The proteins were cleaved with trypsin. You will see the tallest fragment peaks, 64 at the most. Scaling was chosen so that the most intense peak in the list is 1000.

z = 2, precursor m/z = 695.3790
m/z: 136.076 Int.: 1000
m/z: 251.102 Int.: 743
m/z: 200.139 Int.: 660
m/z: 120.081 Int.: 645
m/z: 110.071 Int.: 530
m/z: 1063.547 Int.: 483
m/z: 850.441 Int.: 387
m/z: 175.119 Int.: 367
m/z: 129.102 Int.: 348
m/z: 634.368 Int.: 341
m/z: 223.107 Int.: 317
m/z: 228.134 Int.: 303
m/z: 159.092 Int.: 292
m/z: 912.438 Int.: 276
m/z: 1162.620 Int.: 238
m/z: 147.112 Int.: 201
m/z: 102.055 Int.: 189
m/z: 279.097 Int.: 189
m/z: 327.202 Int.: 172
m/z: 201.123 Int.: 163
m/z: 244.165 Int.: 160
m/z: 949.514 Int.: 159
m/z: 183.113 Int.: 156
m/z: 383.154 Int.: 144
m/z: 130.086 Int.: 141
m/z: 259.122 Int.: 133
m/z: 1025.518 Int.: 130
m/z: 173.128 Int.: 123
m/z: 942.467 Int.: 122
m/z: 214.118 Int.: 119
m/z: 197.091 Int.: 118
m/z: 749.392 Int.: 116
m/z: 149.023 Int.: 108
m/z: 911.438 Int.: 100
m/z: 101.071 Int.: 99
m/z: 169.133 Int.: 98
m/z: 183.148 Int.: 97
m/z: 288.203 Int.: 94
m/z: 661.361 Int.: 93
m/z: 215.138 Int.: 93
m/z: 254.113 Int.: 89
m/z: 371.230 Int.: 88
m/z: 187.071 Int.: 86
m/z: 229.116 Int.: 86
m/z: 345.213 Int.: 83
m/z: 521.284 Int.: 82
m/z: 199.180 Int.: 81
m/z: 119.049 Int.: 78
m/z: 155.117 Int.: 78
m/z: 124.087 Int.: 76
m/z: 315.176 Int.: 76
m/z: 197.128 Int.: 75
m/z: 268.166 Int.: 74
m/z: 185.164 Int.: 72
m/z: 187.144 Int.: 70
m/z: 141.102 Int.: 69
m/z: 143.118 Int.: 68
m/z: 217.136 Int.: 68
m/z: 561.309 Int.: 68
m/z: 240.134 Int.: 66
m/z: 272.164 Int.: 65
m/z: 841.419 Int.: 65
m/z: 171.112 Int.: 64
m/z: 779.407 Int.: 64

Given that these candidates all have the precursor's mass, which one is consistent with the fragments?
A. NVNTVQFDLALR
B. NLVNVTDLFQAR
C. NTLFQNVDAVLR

NLVNVTDLFQAR, choice B. Count of matched b and y ions: 3 for A, 10 for B and 2 for C.

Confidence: very high, 99%
Interpreted peaks:
ion	m/z
Q immonium	101.071
F immonium	120.081
y1	175.119
a2	200.139
b2	228.134
b3	327.202
y4	521.284
y5	634.368
y6	749.392
y7	850.441
y8	949.514
y9	1063.547
y10	1162.620